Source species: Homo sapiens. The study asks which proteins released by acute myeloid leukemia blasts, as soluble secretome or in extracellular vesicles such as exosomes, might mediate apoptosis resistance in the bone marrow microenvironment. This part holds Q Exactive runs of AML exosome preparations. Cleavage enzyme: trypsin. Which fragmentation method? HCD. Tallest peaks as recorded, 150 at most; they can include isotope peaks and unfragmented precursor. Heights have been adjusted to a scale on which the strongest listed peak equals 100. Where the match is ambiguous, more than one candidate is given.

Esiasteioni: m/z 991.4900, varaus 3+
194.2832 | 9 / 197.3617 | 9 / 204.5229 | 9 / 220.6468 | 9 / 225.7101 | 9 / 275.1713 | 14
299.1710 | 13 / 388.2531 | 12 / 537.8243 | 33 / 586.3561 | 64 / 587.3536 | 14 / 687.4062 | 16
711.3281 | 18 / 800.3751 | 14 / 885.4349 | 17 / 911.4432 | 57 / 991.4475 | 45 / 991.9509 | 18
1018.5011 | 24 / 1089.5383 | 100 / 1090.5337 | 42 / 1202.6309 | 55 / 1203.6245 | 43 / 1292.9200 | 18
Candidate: AVQGPEETVTQDC(cam)LQLIADSETPTIQK via the M+1 peak - 75%; else AVQGPEETVTQDC(cam)LQ(deam)LIADSETPTIQK - 10%; else AVQGPEETVTQ(deam)DC(cam)LQLIADSETPTIQK - 5%
Protein: Tumor necrosis factor ligand superfamily member 13B (TNFSF13B, Q9Y275); Residues: 134-160; Protein's organism: Homo sapiens
Peak identities for the leading candidate: 275.1713 = y2; 299.1710 = b3; 388.2531 = y3; 586.3561 = y5; 687.4062 = y6; 711.3281 = b7; 911.4432 = b9; 1018.5011 = y9; 1089.5383 = y10; 1090.5337 = y10 13C; 1202.6309 = y11; 1203.6245 = y11 13C